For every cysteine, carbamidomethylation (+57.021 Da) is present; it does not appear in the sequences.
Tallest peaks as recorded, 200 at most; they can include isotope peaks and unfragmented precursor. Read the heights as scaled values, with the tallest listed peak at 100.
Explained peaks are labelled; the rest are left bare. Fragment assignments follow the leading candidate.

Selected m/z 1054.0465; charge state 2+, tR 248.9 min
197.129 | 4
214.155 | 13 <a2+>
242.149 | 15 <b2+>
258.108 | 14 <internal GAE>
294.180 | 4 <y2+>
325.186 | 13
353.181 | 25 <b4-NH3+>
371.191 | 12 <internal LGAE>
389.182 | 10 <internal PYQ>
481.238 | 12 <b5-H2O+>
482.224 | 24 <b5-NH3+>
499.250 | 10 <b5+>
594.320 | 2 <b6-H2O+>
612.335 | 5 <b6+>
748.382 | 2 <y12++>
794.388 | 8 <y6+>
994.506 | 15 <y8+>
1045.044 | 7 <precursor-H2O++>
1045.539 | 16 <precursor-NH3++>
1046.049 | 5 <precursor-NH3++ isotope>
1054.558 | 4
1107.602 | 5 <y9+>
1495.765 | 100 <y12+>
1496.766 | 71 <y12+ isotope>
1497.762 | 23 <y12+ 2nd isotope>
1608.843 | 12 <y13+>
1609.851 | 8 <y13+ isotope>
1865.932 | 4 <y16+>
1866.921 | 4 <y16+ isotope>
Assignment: QLGAELPYQITVEIEEFK
Estimated probability: 90%
Chemical formula: C97H151N21O31 | Monoisotopic mass: 2106.0885 Da | Explained intensity: 95% | Cleavages seen: 7 of 17 | Source protein: GTPase Era (era, Q88MY4)

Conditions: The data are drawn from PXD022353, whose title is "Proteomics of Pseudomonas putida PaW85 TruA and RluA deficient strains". Sampled organism(s): Pseudomonas putida KT2440. Recorded for this sample: strain: PaW85 (KT2440 isogenic); material: whole cells; genotype: wild type; medium: M9 glucose + casamino acids; time: mid-log phase. Protease: trypsin. Data were collected on LTQ Orbitrap XL.